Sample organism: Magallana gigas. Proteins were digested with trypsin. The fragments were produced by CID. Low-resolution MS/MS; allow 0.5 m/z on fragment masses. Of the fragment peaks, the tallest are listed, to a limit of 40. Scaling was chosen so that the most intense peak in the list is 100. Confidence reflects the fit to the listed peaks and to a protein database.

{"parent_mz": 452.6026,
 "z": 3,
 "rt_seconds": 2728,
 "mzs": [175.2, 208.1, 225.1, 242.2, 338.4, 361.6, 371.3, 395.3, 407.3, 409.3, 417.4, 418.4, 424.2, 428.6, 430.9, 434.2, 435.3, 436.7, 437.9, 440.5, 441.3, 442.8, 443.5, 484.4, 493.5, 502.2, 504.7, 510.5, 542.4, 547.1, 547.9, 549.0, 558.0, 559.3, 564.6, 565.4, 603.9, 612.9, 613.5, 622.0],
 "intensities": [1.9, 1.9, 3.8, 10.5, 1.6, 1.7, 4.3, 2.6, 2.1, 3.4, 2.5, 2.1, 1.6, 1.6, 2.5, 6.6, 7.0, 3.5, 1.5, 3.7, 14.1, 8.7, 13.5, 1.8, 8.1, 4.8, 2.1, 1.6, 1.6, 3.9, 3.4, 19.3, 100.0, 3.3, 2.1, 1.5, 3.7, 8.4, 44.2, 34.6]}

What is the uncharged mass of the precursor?
The neutral mass is 1354.786 Da, from (m/z − 1.00728) × 3.

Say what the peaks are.
* 502.2 = y4
* 436.7 = y7^2+
* 493.5 = y8^2+
* 558.0 = y9^2+
* 622.0 = y10^2+
* 242.2 = b2
* 612.9 = y10-H2O^2+

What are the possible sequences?
LQELIEKLQNK
Match confidence: secure, 99%